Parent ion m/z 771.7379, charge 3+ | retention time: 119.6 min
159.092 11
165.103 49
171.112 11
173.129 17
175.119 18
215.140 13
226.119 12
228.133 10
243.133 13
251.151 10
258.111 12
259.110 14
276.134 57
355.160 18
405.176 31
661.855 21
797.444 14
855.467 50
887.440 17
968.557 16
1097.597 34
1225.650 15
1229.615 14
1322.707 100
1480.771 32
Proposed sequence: FQELMALGTPQEIYEFLKR
Estimated probability: 99%
Close rivals: none in contention
Formula: C107H165N25O30S
Theoretical neutral mass: 2312.1875 Da
Precursor mass error: +1.9 ppm
Intensity explained: 77%
Bond coverage: 10 of 18
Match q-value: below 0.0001
Species: Streptococcus mutans
Observed mass: 2312.192 Da
Order not shown by the fragments: F1-Q2, L4-A6, G8-T9, Y14-K18
Assignments:
y1 175.119
y6 855.467
y7 968.557
y8 1097.597
y9 1225.650
y10 1322.707
y10++ 661.855
y12 1480.771
y13++ 797.444
b2 276.134
b3 405.176
b2-NH3 259.110
int LG 171.112
int EL-CO 215.140
int PQ 226.119
int EL 243.133
int PQE 355.160

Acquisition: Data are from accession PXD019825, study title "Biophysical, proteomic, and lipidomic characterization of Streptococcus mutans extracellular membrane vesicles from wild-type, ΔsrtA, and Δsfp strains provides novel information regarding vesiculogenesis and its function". The analysed material came from Streptococcus mutans serotype C. The sample: material: cytoplasmic membrane; medium: Terleckyj defined medium; genotype: srtA deletion. Digestion of the proteins employed trypsin. The mass spectrometer used for acquisition was Q Exactive HF.